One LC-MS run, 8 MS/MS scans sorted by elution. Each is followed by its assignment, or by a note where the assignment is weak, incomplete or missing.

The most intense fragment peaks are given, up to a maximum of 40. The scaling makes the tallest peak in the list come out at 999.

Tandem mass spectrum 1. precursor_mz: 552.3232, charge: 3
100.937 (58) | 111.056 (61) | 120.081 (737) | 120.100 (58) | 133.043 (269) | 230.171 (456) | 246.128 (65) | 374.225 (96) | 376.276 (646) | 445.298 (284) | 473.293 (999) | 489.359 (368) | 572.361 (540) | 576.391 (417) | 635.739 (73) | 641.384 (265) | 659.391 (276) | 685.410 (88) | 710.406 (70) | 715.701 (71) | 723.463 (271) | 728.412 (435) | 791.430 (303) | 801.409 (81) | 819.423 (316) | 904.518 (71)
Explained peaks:
120.08: imm. F
133.04: imm. C(cam)
230.17: tag ion
374.23: b2
376.28: y1
445.30: a3
473.29: b3
489.36: y2
572.36: b4
576.39: y3
659.39: b5
723.46: y4
791.43: a6
801.41: b6-H2O
819.42: b6
Candidate sequences:
1. (tmt)-SGVVSC(cam)IFSLK(tmt)	0.99
Modifications: a TMT 6/10/11-plex tag on the N-terminus, carbamidomethylation on C6 and a TMT 6/10/11-plex tag on K11; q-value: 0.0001

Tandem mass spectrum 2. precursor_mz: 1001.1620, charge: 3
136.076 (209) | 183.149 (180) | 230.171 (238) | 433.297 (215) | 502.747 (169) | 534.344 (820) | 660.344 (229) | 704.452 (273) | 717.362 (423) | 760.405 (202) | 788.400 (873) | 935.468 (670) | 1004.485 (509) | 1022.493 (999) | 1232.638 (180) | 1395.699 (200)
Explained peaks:
136.08: imm. Y
230.17: tag ion
433.30: y2
534.34: y3
660.34: b4
704.45: y5
717.36: b5
760.41: a6
788.40: b6
935.47: b7
1004.49: b8-H2O
1022.49: b8
1232.64: b10
1395.70: b11
Candidate sequences:
1. (tmt)-TAEEGAFSPIYC(cam)AVAEENEGITGK(tmt)	0.90
Modifications: a TMT 6/10/11-plex tag on the N-terminus, carbamidomethylation on C12 and a TMT 6/10/11-plex tag on K24; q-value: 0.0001

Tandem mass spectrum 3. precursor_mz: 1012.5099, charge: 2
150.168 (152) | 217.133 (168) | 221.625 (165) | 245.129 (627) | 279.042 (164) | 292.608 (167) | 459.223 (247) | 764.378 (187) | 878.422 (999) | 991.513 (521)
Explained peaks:
217.13: internal-PF-CO
245.13: internal-PF
459.22: internal-PFVD
764.38: b6
878.42: b7
991.51: b8
Candidate sequences:
1. (tmt)-TMASSGNLVNTPFVDEI	0.60

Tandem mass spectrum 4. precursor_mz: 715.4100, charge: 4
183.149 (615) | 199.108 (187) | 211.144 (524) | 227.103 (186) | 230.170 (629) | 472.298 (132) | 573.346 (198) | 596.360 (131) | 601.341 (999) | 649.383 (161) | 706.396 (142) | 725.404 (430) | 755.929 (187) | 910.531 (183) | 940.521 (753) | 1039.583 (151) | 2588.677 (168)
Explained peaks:
183.15: internal-IP-CO
199.11: internal-PE-CO
211.14: internal-IP
227.10: internal-PE
230.17: tag ion
472.30: b2
573.35: a3
596.36: y3
601.34: b3
706.40: y8²⁺
725.40: y4
755.93: y9²⁺
910.53: y12²⁺
940.52: b6
1039.58: b7
Candidate sequences:
1. (tmt)-IEEIPEVPLVVDDK(tmt)VEGYK(tmt)	0.90
Modifications: a TMT 6/10/11-plex tag on the N-terminus, a TMT 6/10/11-plex tag on K14 and a TMT 6/10/11-plex tag on K19; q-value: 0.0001

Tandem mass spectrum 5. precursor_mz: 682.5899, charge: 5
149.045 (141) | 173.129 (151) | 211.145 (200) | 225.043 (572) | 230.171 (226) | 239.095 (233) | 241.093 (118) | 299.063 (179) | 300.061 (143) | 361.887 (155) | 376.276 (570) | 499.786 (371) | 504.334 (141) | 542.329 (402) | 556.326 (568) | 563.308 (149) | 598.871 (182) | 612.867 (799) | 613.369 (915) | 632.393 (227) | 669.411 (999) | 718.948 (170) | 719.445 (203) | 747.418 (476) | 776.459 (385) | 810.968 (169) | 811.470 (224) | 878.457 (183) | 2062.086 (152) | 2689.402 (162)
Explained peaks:
211.15: internal-PL
230.17: tag ion
376.28: y1
499.79: b4²⁺
504.33: y2
556.33: b5²⁺
612.87: b6²⁺
613.37: b6²⁺ M+1
632.39: y3
669.41: b7²⁺
718.95: b8²⁺
719.45: b8²⁺ M+1
747.42: y4
776.46: b9²⁺
810.97: b10-H2O²⁺
811.47: b10-NH3²⁺
878.46: y5
Candidate sequences:
1. (tmt)-K(tmt)HNC(cam)LLLVDSVASLGAAPLLMDQQK(tmt)	0.90
Modifications: a TMT 6/10/11-plex tag on the N-terminus, a TMT 6/10/11-plex tag on K1, carbamidomethylation on C4 and a TMT 6/10/11-plex tag on K25; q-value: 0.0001

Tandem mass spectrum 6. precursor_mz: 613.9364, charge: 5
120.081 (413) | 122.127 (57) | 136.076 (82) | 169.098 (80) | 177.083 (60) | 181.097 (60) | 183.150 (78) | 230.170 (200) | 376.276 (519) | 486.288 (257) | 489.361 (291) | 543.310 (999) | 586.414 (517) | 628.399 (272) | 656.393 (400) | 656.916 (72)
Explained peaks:
120.08: imm. F
136.08: imm. Y
169.10: internal-PA
230.17: tag ion
376.28: y1
486.29: b4
489.36: y2
543.31: b5
586.41: y3
628.40: a6
656.39: b6
Candidate sequences:
1. (tmt)-AGGAGIPAFFTPTGYGTLIQEGGSPIK(tmt)	0.60

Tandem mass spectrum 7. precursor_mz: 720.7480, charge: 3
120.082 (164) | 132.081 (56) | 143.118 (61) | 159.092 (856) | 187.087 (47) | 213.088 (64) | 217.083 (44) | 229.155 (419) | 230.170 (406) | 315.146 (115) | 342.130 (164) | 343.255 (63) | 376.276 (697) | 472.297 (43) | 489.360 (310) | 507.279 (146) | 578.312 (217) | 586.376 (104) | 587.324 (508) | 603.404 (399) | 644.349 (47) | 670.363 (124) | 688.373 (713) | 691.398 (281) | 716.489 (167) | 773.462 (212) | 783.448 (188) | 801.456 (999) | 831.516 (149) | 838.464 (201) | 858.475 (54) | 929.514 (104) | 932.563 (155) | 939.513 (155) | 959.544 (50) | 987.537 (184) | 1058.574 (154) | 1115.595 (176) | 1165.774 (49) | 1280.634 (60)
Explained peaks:
159.09: imm. W
217.08: internal-DT
230.17: tag ion
315.15: internal-WAG
343.26: b1
376.28: y1
472.30: b2
489.36: y2
586.38: y3-NH3
587.32: b3
603.40: y3
670.36: b4-H2O
688.37: b4
716.49: y4
773.46: a5
783.45: b5-H2O
801.46: b5
831.52: y5
932.56: y6
959.54: a6
987.54: b6
1058.57: b7
1115.60: b8
Candidate sequences:
1. (tmt)-LEDTLWAGLTDLNIK(tmt)	0.99
Modifications: a TMT 6/10/11-plex tag on the N-terminus and a TMT 6/10/11-plex tag on K15; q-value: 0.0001

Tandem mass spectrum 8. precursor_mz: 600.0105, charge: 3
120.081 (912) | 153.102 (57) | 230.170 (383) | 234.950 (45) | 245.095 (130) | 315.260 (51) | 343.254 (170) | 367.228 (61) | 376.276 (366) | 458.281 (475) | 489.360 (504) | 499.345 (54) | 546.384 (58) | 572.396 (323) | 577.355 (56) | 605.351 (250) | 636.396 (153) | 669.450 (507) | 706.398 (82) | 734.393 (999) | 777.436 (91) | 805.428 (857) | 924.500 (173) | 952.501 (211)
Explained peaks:
120.08: imm. F
230.17: tag ion
245.10: internal-PM(ox)
315.26: a1
343.25: b1
367.23: y4²⁺
376.28: y1
458.28: b2
489.36: y2
572.40: y3-CH4SO
577.36: a3
605.35: b3
636.40: y3
669.45: y4-CH4SO
706.40: a4
734.39: b4
777.44: a5
805.43: b5
924.50: a6
952.50: b6
Candidate sequences:
1. (tmt)-IDFEAFLPM(ox)LK(tmt)	0.99
Modifications: a TMT 6/10/11-plex tag on the N-terminus, oxidation on M9 and a TMT 6/10/11-plex tag on K11; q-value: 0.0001

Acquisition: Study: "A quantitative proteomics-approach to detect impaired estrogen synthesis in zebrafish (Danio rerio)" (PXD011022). The sample was taken from Danio rerio. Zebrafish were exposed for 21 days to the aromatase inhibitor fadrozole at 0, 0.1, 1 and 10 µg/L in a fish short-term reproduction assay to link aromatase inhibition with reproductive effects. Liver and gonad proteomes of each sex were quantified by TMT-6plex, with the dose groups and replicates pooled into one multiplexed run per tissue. The sample: material: liver; time: 21 days exposure. For digestion, trypsin was used. Data were collected on Q Exactive.